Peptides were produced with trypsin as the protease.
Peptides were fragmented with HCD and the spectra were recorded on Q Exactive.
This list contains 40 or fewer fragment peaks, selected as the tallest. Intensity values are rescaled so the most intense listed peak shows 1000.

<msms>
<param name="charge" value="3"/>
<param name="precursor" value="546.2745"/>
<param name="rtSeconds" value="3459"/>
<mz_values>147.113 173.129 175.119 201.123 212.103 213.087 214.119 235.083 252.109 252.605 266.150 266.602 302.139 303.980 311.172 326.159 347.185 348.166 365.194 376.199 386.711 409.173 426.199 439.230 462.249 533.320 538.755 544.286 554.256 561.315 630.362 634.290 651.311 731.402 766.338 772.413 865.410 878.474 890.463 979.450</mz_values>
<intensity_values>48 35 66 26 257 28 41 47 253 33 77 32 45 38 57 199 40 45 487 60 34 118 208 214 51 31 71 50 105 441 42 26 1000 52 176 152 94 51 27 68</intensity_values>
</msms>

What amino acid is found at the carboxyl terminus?
Arginine, symbol R.

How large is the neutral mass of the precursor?
1635.802 Da, obtained as 3 × (m/z − 1.00728).

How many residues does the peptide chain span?
Number of residues: 14.

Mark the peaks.
- 175.119: y1
- 439.230: y3
- 554.256: y4
- 651.311: y5
- 326.159: y5++
- 766.338: y6
- 865.410: y7
- 979.450: y8
- 538.755: y9++
- 252.109: b2
- 365.194: b3
- 462.249: b4
- 561.315: b5
- 772.413: b7
- 386.711: b7++
- 634.290: y5-NH3
- 235.083: b2-NH3
- 347.185: b3-H2O
- 348.166: b3-NH3
- 544.286: b5-NH3
- 533.320: a5
- 212.103: internal PN
- 213.087: internal DP
- 214.119: internal NV
- 311.172: internal VPN
- 426.199: internal PNVD

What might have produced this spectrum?
NHLPVPNVDPDTYR (0.99)

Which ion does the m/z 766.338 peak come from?
The m/z 766.338 peak is y6, meaning the last 6 residues (DPDTYR), charge 1+.

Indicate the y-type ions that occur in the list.
y1, y3, y4, y5, y6, y7, y8 and y9.

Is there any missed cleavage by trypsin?
No missed cleavages.